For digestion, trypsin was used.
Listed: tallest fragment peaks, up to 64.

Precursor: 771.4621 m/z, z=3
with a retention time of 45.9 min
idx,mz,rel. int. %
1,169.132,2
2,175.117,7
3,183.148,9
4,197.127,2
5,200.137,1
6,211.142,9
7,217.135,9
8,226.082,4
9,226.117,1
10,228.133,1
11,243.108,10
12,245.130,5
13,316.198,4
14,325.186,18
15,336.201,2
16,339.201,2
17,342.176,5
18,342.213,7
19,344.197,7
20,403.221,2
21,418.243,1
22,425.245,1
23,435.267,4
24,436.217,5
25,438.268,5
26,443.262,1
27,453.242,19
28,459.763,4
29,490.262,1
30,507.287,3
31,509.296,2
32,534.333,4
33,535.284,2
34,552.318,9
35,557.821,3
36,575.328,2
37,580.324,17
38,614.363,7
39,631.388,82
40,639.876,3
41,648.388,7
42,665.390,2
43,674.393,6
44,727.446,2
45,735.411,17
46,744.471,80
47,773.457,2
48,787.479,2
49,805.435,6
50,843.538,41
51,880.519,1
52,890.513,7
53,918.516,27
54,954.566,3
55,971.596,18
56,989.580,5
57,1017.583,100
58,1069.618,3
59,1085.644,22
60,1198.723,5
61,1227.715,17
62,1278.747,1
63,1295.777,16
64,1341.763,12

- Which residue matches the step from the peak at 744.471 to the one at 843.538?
  Measured gap 99.067 versus residue mass 99.068: a match to valine (V).

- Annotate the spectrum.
  169.132 internal VP-CO, 175.117 y1, 183.148 internal PL-CO, 197.127 internal VP, 200.137 internal LN-CO, 211.142 internal PL, 217.135 a2, 226.117 internal PQ, 228.133 internal LN, 243.108 internal NQ, 245.130 b2, 316.198 y5++, 325.186 internal PLN, 336.201 internal VVH, 339.201 internal PQL, 342.176 internal NQV, 344.197 b3, 403.221 b7++, 418.243 y3-NH3, 435.267 y3, 438.268 internal PQLV, 443.262 b4, 453.242 internal PLNQ, 459.763 b8++, 509.296 b9++, 534.333 y4, 557.821 b10++, 580.324 b5, 614.363 b11++, 631.388 y5, 639.876 y11-NH3++, 648.388 y11++, 665.390 internal PLNQVL, 727.446 y6-NH3, 735.411 b13++, 744.471 y6, 805.435 b7, 843.538 y7, 918.516 b8, 954.566 y8-NH3, 971.596 y8, 1017.583 b9, 1069.618 b19++, 1085.644 y9, 1198.723 y10, 1227.715 b11, 1278.747 y11-NH3, 1295.777 y11, 1341.763 b12

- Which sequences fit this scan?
  MIVVHPQLVPLNQVLPVFLR (99%)

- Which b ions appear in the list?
  b2, b3, b4, b5, b7, b8, b9, b10, b11, b12, b13 and b19.

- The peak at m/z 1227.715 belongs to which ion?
  m/z 1227.715 = b11; the first 11 residues (MIVVHPQLVPL), charge 1+.